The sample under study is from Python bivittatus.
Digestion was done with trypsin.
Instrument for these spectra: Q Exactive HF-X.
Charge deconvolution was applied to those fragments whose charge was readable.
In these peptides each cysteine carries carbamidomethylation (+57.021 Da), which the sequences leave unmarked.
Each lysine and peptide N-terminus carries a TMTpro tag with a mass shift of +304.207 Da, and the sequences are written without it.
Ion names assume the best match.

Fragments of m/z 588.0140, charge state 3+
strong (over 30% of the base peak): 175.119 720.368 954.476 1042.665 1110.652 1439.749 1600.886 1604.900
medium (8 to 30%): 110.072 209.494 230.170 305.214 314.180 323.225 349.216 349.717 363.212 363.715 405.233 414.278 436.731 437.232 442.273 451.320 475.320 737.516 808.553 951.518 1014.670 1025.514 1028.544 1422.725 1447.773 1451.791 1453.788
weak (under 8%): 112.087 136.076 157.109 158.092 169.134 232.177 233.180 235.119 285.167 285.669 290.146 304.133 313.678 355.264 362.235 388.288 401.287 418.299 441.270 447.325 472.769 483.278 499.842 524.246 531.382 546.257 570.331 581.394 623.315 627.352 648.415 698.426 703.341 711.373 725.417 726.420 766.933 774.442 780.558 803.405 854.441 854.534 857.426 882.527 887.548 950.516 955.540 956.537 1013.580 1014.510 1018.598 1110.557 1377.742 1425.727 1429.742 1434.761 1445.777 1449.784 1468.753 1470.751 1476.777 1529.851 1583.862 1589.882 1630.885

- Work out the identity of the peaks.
  175.12  y1
524.25  y4
623.32  y5
720.37  y6
857.43  y7
954.48  y8
1025.51  y9
737.52  b1
808.55  b2
1042.67  b4
157.11  y1-H2O
158.09  y1-NH3
703.34  y6-NH3
780.56  a2
1014.67  a4
546.26  int(PVGYE)
110.07  imm H
112.09  imm R-NH3
136.08  imm Y
305.21  whole tag

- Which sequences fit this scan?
  KAPHPVGYER - near certain, 99%

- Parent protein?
  LOW QUALITY PROTEIN: relA-associated inhibitor (PPP1R13L, A0A9F2QYS6), residues 118 to 127.

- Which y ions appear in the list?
  y1, y4, y5, y6, y7, y8 and y9.

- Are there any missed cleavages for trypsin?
  Uncut after K1; total 1.